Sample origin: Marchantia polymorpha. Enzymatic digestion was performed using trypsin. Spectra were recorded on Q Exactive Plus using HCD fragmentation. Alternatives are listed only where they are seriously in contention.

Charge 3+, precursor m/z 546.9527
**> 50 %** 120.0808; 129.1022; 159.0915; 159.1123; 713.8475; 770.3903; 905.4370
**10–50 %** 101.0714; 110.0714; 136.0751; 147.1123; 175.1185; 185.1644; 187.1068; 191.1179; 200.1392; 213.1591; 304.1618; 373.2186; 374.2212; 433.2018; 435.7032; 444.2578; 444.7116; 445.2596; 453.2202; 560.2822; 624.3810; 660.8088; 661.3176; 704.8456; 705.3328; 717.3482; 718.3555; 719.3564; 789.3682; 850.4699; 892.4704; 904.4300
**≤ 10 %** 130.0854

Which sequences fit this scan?
1. VLGRPTPEQDIEER, probability 99%

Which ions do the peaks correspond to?
* 713.8475 = y12++
* 770.3903 = y13++
* 185.1644 = a2
* 175.1185 = y1
* 661.3176 = y5
* 304.1618 = y2
* 789.3682 = y6
* 433.2018 = y3
* 705.3328 = y12-NH3++
* 624.3810 = b6
* 850.4699 = b8
* 213.1591 = b2
* 101.0714 = imm. Q
* 704.8456 = y12-H2O++

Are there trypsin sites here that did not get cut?
It has none.